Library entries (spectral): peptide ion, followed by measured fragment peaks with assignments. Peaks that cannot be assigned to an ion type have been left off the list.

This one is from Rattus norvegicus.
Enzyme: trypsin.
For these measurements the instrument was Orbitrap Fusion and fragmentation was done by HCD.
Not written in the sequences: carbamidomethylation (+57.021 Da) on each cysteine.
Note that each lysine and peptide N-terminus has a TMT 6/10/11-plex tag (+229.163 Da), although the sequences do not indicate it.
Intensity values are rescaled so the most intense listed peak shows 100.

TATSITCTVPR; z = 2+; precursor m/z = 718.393
1105.565,21.2 y10
1065.543,8.6 b8
1047.534,14.0 b8-H2O
1037.550,6.3 a8
1034.529,14.7 y9
964.496,11.9 b7
946.486,5.2 b7-H2O
936.502,11.2 a7
933.481,14.1 y8
846.449,5.4 y7
804.466,24.3 b6
786.456,10.7 b6-H2O
733.366,9.8 y6
709.387,5.5 p-H2O^2
703.419,41.1 b5
685.408,11.7 b5-H2O
675.424,16.7 a5
632.319,8.0 y5
590.335,79.4 b4
572.325,26.0 b4-H2O
562.340,9.2 a4
503.303,26.0 b3
485.292,6.0 b3-H2O
475.308,7.3 a3
472.288,10.4 y4
402.255,20.8 b2
374.261,8.5 a2
371.240,13.8 y3
363.133,5.0 internal-TCT
354.214,4.4 y3-NH3
345.123,8.1 internal-TCT-H2O
331.218,32.3 b1
303.223,20.1 a1
302.171,6.5 internal-TSI
284.160,5.7 internal-TSI-H2O
272.172,48.2 y2
262.086,12.2 internal-TC
255.145,53.9 y2-NH3
244.075,4.9 internal-TC-H2O
230.170,100.0 whole tag
175.119,26.4 y1
158.092,11.3 y1-NH3
133.043,4.7 Imm-C(cam)
Confidence in the match: very strong, 99%